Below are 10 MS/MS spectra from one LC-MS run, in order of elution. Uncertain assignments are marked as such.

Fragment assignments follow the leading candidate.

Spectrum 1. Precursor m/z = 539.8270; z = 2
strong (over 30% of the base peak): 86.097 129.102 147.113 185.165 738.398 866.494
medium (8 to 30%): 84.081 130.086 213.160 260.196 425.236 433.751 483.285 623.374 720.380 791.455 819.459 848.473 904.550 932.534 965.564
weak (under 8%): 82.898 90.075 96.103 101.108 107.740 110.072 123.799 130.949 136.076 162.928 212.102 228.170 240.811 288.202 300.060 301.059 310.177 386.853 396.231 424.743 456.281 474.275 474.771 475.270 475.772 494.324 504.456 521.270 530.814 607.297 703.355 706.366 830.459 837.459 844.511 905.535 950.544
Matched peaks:
y1+ +K	147.113
y2+ +L	260.196
y5+ +E[Cation:Na]VI	623.374
y6+ +D	738.398
y7+ +K	866.494
y7++	433.751
y8+ +V	965.564
y8++	483.285
b2+ +IV	213.160
b4+ +KD	456.281
b6+ +E[Cation:Na]V	706.366
b7+ +I	819.459
b8+ +L	932.534
y1-H2O+	129.102
y1-NH3+	130.086
y7-H2O++	424.743
y7-NH3++	425.236
y8-H2O++	474.275
y8-NH3++	474.771
a2+	185.165
a8+	904.550
int. VK	228.170
imm. K-NH3	84.081
imm. L/I	86.097
imm. K	101.108
y8-NH3++ isotope	475.270
Assignment: IVKDEVILK and a sodium ion in place of a proton (+21.982 Da), position not fixed by the fragments (confidence 90%)
Protein match: Phosphatidylserine decarboxylase (ASPBRDRAFT_49221, A0A1L9U396)

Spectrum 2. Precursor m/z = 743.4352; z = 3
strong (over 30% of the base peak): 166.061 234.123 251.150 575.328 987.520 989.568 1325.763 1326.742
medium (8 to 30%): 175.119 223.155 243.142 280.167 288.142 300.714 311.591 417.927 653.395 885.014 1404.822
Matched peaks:
y1+ +R	175.119
y4+ +W[Oxidation]VV	575.328
y8+	987.520
y11+ +PLK	1325.763
y17++	989.568
b2+ +IH	251.150
a2+	223.155
int. NK	243.142
int. PLSINK	653.395
Assignment: IHPLSINKPLKPLSDW[Oxidation]VVR (confidence 40%); else something unlisted (confidence 60%)

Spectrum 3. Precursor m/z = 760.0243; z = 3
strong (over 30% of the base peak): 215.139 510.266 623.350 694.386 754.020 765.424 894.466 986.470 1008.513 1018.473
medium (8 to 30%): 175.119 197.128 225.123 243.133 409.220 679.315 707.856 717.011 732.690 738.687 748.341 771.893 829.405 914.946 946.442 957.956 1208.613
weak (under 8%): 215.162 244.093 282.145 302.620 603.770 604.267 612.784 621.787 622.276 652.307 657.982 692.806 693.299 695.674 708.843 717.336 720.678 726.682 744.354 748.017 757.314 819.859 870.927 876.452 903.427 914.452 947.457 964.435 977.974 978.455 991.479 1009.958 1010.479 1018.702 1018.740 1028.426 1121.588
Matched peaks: nothing assigned
Assignment: no peptide assigned

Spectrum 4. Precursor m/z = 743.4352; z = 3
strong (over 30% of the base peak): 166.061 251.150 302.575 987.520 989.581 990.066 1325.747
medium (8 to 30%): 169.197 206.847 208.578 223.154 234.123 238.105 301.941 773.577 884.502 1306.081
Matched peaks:
y8+	987.520
y11+ +PLK	1325.747
y15++	884.502
y17++ +PL	989.581
b2+ +IH	251.150
a2+	223.154
Assignment: IHPLSINKPLKPLSDW[Oxidation]VVR (confidence 35%); else something unlisted (confidence 65%)

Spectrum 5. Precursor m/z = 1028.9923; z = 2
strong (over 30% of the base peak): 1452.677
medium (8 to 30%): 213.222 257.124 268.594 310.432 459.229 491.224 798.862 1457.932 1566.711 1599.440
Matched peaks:
y13+	1452.677
b3+ +GAQ	257.124
b5+ +YA	491.224
Assignment: GAQYALPANSVC[Carbamidomethyl]YIGC[Carbamidomethyl]VGR at M+1 (confidence 60%); else something unlisted (confidence 40%)

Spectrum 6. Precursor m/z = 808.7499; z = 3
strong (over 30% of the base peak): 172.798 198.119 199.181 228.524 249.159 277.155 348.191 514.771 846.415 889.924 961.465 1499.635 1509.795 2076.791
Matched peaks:
y16++	846.415
y17++ +S	889.924
b2+ +YL	277.155
b3+ +A	348.191
a2+	249.159
Assignment: YLAIAISPGFEDGKDDVVEGTVK at M+1 (confidence 60%); else something unlisted (confidence 40%)

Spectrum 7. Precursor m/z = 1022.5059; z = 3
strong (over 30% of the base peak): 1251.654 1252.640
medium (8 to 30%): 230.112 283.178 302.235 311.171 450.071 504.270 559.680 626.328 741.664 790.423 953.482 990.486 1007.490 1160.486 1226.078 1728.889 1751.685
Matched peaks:
y10++	504.270
y12+ +PF	1251.654
y12++	626.328
y16+	1728.889
y22++	1226.078
b3+ +AGT	230.112
y10-NH3+	990.486
b4-H2O+	311.171
Assignment: AGTVWVNSYNMLSYQVPFGGFKESGIGR at M+1 (confidence 60%); else something unlisted (confidence 40%)

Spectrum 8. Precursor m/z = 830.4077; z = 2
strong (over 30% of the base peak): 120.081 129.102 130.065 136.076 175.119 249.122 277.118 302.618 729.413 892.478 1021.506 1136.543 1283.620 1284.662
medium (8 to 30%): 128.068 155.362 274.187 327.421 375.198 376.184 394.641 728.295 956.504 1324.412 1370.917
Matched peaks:
y1+ +R	175.119
y3+ +EA	375.198
y6+ +QIL	729.413
y7+ +Y	892.478
y8+ +E	1021.506
y9+ +D	1136.543
y10+ +F	1283.620
b2+ +EF	277.118
b3+ +V	376.184
a2+	249.122
imm. F	120.081
imm. Y	136.076
Assignment: EFVFDEYQILEAR at M+1 (confidence 99%)
Theoretical neutral mass: 1657.7988 Da
Bonds covered: 8 of 12
Protein match: Multifunctional tryptophan biosynthesis protein (ASPBRDRAFT_149325, A0A1L9UPJ7)

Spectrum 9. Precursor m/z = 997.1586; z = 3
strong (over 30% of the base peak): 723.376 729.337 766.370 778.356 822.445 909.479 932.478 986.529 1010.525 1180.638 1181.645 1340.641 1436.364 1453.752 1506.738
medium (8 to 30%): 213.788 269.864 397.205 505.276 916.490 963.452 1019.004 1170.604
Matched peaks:
y5+	505.276
y7+ +AF	723.376
y8+ +V	822.445
y9+ +S	909.479
y10+ +T	1010.525
y12+ +GI	1180.638
y13+ +C[Carbamidomethyl]	1340.641
y14+ +L	1453.752
b8+	963.452
y12+ isotope	1181.645
Assignment: ADRELNTYQSDQILC[Carbamidomethyl]GITSVAFSVSGR at M+2 (confidence 90%)
Theoretical neutral mass: 2986.4454 Da
Bonds covered: 9 of 26
Protein match: Uncharacterized protein (ASPBRDRAFT_58241, A0A1L9U9G7)

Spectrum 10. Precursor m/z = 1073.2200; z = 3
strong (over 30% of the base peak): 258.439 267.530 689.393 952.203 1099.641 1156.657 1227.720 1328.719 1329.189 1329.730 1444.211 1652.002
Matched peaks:
y6+	689.393
y10+	1099.641
y11+ +G	1156.657
y12+ +A	1227.720
y24++	1328.719
Assignment: SELTEYEVSLVEEHELTAGPLSLLQTATR at M+2 (confidence 60%); else something unlisted (confidence 40%)

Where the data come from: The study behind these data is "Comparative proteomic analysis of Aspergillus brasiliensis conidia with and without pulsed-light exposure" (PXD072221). The biological source of the sample is Aspergillus brasiliensis CBS 101740. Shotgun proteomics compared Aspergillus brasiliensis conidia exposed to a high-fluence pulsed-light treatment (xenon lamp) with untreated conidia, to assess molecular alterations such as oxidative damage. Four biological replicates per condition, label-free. The sample: strain: CBS 101740; material: conidia; treatment: pulsed light; dose: 1.24 J/cm2. Protein cleavage by trypsin. Data were collected on Q Exactive HF.